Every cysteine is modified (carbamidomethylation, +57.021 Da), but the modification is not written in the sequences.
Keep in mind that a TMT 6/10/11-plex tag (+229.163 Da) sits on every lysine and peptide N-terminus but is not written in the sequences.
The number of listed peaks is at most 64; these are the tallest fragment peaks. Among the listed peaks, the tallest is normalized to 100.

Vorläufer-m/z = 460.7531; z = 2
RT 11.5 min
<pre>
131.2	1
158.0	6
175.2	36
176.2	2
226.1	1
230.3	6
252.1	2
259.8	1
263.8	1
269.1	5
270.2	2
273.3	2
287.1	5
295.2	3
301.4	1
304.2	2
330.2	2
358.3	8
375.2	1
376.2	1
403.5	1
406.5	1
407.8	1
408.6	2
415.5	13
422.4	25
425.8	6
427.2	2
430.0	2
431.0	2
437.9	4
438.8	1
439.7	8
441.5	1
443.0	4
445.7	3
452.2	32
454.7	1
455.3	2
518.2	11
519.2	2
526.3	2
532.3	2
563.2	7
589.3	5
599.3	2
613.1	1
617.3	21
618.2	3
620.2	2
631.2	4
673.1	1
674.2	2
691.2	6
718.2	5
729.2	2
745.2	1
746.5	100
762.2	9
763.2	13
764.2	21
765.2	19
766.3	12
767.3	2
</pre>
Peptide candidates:
1) AGSSVDR | 95%
Modifications: only the fixed ones
Formula: C34[13C]4H66N11[15N]O14
Intensity explained: 44%
Cleavages seen: 4 of 6
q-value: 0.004
Source protein: Lysine-specific demethylase 3B (Kdm3b, Q6ZPY7)
Protein's organism: Mus musculus
Precursor neutral mass: 919.492 Da
Stretches of unproven order: A1-G2
Ions assigned:
<pre>
131.2	1 <?>
158.0	6 <y1-NH3>
175.2	36 <y1>
176.2	2 <?>
226.1	1 <?>
230.3	6 <?>
252.1	2 <?>
259.8	1 <?>
263.8	1 <?>
269.1	5 <?>
270.2	2 <?>
273.3	2 <?>
287.1	5 <?>
295.2	3 <?>
301.4	1 <?>
304.2	2 <?>
330.2	2 <?>
358.3	8 <b2>
375.2	1 <?>
376.2	1 <?>
403.5	1 <?>
406.5	1 <?>
407.8	1 <?>
408.6	2 <?>
415.5	13 <?>
422.4	25 <?>
425.8	6 <?>
427.2	2 <b3-H2O>
430.0	2 <?>
431.0	2 <?>
437.9	4 <?>
438.8	1 <?>
439.7	8 <?>
441.5	1 <?>
443.0	4 <?>
445.7	3 <?>
452.2	32 <p-H2O 2+>
454.7	1 <?>
455.3	2 <?>
518.2	11 <?>
519.2	2 <?>
526.3	2 <?>
532.3	2 <b4>
563.2	7 <y5>
589.3	5 <?>
599.3	2 <?>
613.1	1 <?>
617.3	21 <?>
618.2	3 <?>
620.2	2 <?>
631.2	4 <b5>
673.1	1 <?>
674.2	2 <?>
691.2	6 <?>
718.2	5 <?>
729.2	2 <?>
745.2	1 <?>
746.5	100 <b6>
762.2	9 <?>
763.2	13 <?>
764.2	21 <?>
765.2	19 <?>
766.3	12 <?>
767.3	2 <?>
</pre>

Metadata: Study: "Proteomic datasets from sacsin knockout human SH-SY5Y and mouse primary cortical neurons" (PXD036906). Taxonomy: Mus musculus. Proteins were cut into peptides with trypsin. How were the ions fragmented? By CID. Fragment m/z values are accurate only to about 0.5.